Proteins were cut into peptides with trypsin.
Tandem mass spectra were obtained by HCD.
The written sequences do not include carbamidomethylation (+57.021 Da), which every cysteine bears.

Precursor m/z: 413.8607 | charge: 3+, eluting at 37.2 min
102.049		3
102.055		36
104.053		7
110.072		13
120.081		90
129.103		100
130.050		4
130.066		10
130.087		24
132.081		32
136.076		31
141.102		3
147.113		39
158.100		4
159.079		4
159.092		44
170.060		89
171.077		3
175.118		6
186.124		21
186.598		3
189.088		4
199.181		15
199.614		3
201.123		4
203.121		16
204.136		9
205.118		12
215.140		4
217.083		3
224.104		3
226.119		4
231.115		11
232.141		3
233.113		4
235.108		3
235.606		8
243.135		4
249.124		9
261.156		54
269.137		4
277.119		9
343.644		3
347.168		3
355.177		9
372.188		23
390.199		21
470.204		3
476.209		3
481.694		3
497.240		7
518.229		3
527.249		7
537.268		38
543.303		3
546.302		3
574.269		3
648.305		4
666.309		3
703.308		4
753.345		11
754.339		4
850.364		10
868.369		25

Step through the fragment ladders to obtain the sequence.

Precursor (3+) at m/z 413.8607: neutral mass 1238.560 Da.

The y-ion series, read from the C-terminus, with a start of 19.018 (water plus a proton):
y1 147.113: +128.095 = K
y2 204.136: +57.023 = G
y3 261.156: +57.020 = G
y4 390.199: +129.043 = E
y5 537.268: +147.069 = F
y6 666.309: +129.041 = E
y7 753.345: +87.036 = S
y8 868.369: +115.024 = maybe D
How far from the last y ion to MH+? 371.20 = an unassigned stretch

Reading the b ions from the N-terminus, with a proton (1.007) as the start:
b ion 574.269: +573.262 = an unassigned stretch
b ion 703.308: +129.039 = E
b ion 850.364: +147.056 = F

What the steps support is <gap 371.20><gap 115.024>SEFEGGK; they leave the rest open.

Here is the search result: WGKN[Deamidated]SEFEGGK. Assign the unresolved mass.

371.20: WGK, 371.196 by calculation
115.024: N[Deamidated], 115.027 by calculation
Total: 1238.557 Da calculated, 1238.560 Da from the precursor.

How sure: almost certain
Identified fragments:
129.103 y1-H2O+
120.081 immonium F
261.156 y3+
159.092 immonium W
147.113 y1+
537.268 y5+
102.055 immonium E
868.369 y8+
130.087 y1-NH3+
372.188 y4-H2O+
390.199 y4+
186.124 y2-H2O+
753.345 y7+
850.364 b7+
249.124 int EF-CO
277.119 int EF
204.136 y2+
355.177 b3-NH3+
235.606 b4-NH3++
527.249 y10++
703.308 b6+
648.305 y6-H2O+
269.137 y5++
189.088 int SE-CO
470.204 b4-NH3+
343.644 b6-NH3++
666.309 y6+
574.269 b5+
186.598 y4-H2O++
481.694 b8-NH3++
217.083 int SE